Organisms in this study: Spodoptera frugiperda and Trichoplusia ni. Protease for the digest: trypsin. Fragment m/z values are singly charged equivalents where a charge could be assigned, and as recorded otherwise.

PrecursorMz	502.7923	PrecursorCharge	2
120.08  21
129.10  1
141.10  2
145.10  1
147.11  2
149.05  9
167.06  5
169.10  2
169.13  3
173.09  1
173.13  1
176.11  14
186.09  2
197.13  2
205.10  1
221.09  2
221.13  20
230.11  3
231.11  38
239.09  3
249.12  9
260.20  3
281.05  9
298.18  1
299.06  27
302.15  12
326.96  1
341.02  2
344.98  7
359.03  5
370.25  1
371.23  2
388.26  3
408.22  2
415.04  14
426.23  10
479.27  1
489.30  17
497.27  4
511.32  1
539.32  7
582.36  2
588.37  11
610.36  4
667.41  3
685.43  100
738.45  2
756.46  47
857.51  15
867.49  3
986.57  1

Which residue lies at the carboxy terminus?
Lysine (K)

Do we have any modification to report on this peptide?
No modifications to list.

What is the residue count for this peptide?
9 residues.

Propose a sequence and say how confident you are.
FTAPVTQIK
Probability: 0.99
Also possible: none found

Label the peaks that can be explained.
mz,ion
120.08,F immonium
129.10,y1-H2O
141.10,int AP-CO
145.10,int TA-CO
147.11,y1
169.10,int AP
169.13,int PV-CO
173.09,int TA
197.13,int PV
221.13,a2
230.11,int TQ
231.11,b2-H2O
249.12,b2
260.20,y2
298.18,int PVT
302.15,b3-H2O
370.25,y3-H2O
371.23,y3-NH3
388.26,y3
426.23,int PVTQ
489.30,y4
539.32,int PVTQI
588.37,y5
667.41,y6-H2O
685.43,y6
738.45,y7-H2O
756.46,y7
857.51,y8

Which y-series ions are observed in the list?
y1, y2, y3, y4, y5, y6, y7 and y8.

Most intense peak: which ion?
m/z 685.43 is identified as y6, representing the last 6 residues (PVTQIK), charge 1+.

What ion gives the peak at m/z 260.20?
m/z 260.20: y2, the last 2 residues (IK), charge 1+.

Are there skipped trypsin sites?
No site was missed.